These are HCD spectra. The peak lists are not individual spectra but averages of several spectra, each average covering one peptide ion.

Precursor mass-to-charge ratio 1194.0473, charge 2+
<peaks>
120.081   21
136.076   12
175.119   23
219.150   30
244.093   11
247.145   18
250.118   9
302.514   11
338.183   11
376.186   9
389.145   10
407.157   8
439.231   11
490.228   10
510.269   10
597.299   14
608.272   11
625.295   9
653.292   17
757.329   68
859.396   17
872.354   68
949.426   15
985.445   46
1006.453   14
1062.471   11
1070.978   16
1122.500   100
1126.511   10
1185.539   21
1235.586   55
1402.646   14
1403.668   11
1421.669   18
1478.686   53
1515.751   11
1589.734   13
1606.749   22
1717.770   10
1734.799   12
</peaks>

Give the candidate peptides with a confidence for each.
FVENYQQGWLHIDC(cam)SATYR [99%]

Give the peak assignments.
- 120.081: imm F
- 136.076: imm Y
- 175.119: y1
- 219.150: a2
- 244.093: int EN
- 247.145: b2
- 338.183: y2
- 376.186: b3
- 389.145: int IDC(cam)
- 407.157: int ENY
- 439.231: y3
- 490.228: b4
- 510.269: y4
- 597.299: y5
- 625.295: a5
- 653.292: b5
- 757.329: y6
- 859.396: y14-NH3^2
- 872.354: y7
- 949.426: y15^2
- 985.445: y8
- 1006.453: y16^2
- 1062.471: y17-NH3^2
- 1070.978: y17^2
- 1122.500: y9
- 1185.539: parent-NH3^2
- 1235.586: y10
- 1402.646: b11
- 1403.668: y11-H2O
- 1421.669: y11
- 1478.686: y12
- 1515.751: b12
- 1589.734: y13-NH3
- 1606.749: y13
- 1717.770: y14-NH3
- 1734.799: y14

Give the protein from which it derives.
Peptidase B (pepB, P37095), residues 384 to 402.

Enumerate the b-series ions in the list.
b2, b3, b4, b5, b11 and b12.

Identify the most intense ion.
That peak, m/z 1122.500, is y9: the last 9 residues (HIDCSATYR), charge 1+.